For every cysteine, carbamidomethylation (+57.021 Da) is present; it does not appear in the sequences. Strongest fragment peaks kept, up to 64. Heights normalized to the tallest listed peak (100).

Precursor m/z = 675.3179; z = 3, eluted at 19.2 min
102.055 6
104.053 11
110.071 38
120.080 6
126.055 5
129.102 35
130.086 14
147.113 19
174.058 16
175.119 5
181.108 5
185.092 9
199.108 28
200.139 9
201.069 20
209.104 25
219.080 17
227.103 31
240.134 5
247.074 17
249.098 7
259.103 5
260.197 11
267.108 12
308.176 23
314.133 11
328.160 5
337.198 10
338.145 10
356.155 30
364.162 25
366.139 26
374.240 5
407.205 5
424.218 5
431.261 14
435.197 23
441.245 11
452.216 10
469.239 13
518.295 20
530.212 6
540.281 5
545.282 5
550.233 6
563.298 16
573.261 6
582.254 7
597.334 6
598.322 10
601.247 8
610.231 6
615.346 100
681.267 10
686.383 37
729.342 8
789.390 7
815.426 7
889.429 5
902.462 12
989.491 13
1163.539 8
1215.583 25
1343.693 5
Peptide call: MDPEHAKPESSEAPSGNLK
Confidence in the match: 99%
Mods: none; Chemical formula: C84H134N24O32S; Calculated monoisotopic mass: 2022.9317 Da; Matched intensity: 81%; Bonds covered: 14 of 18; Observed mass: 2022.932 Da
Fragment annotation:
imm(E)	102.06
imm(M)	104.05
imm(H)	110.07
y1-H2O	129.10
y1-NH3	130.09
y1	147.11
HA-CO internal	181.11
PS internal	185.09
PE-CO internal	199.11
AK internal	200.14
HA internal	209.10
a2	219.08
PE internal	227.10
b2	247.07
EH-H2O internal	249.10
SGN internal	259.10
y2	260.20
EH internal	267.11
y6++	308.18
PES internal	314.13
HAK internal	337.20
EHA internal	338.15
PSGN internal	356.16
PEH internal	364.16
y3	374.24
y4	431.26
PEHA internal	435.20
PSGNL internal	469.24
y5	518.30
PESSE internal	530.21
PEHAK internal	563.30
y6-H2O	597.33
y6-NH3	598.32
PESSEA internal	601.25
b5	610.23
y6	615.35
b6	681.27
y7	686.38
y8	815.43
y9	902.46
y10	989.49
y12	1215.58

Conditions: Experimental condition: run type: standard. Fragmentation mode: HCD. No biological sample was used; the peptides were synthesised.